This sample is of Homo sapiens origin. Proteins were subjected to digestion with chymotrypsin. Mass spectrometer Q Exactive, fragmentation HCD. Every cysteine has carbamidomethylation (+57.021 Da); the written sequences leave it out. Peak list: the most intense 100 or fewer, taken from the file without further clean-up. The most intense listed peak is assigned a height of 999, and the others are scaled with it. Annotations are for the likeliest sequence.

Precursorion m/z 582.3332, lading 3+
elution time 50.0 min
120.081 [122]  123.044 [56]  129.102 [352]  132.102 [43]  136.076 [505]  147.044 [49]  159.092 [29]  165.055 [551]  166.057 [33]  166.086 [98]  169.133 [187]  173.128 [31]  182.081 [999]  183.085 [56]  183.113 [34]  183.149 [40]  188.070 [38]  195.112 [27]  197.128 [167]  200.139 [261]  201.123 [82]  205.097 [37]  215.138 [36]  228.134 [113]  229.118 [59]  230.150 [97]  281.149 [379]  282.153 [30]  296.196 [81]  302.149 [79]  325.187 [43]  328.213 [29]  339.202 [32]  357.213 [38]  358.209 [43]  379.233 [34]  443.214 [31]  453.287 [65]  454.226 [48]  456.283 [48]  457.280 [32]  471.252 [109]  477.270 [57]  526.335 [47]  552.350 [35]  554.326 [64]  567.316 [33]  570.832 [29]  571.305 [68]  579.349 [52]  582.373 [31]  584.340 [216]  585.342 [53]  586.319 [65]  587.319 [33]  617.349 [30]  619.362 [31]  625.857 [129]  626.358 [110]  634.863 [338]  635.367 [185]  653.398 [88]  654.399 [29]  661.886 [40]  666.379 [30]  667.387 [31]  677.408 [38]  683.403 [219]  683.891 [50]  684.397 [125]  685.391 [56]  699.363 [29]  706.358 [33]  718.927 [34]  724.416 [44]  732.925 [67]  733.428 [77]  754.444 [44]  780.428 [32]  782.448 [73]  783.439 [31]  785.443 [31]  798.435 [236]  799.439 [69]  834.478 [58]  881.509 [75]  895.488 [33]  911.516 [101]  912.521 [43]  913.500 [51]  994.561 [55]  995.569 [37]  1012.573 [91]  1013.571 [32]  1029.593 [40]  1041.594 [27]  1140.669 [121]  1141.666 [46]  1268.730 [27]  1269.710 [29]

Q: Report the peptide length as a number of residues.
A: 15 residues long.

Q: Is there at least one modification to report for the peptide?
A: No, there is none to report.

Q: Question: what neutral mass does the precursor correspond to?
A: 1743.978 Da = 3 × (m/z − 1.00728).

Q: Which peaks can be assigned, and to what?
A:
136.08,immonium Y
169.13,internal PV-CO
182.08,y1+
183.09,y1+ M+1
197.13,internal PV
200.14,a2+
201.12,internal DL-CO
215.14,internal IT
228.13,b2+
229.12,internal DL
230.15,internal TK
281.15,y2+
282.15,y2+ M+1
296.20,internal PVV
325.19,internal QPV
339.20,b3-NH3+
357.21,internal LKD
358.21,internal TKQ
443.21,internal DLVD
454.23,b4-NH3+
456.28,internal KDLV
471.25,b4+
477.27,y4+
567.32,b5-NH3+
570.83,b10++
584.34,b5+
585.34,b5+ M+1
625.86,b11-H2O++
626.36,b11-H2O++ M+1
634.86,b11++
635.37,b11++ M+1
666.38,b6-NH3+
683.40,b6+
724.42,b13-NH3++
732.93,b13++
733.43,y6+
780.43,b7-H2O+
782.45,b14++
798.44,b7+
799.44,b7+ M+1
834.48,y7+
911.52,b8+
912.52,b8+ M+1
994.56,b9-H2O+
995.57,b9-H2O+ M+1
1012.57,b9+
1013.57,b9+ M+1
1140.67,b10+
1141.67,b10+ M+1
1268.73,b11+

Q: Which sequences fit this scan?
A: NLKDLVDITKQPVVY
Confidence in the match: 99%

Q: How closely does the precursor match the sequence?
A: Calculated m/z: 582.3330; error: +0.4 ppm.

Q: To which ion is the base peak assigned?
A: m/z: 182.081 | Ion: y1+ | Description: the last residue (Y), charge 1+

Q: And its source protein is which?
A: General transcription factor IIF subunit 2 (GTF2F2, P13984), residues 198 to 212.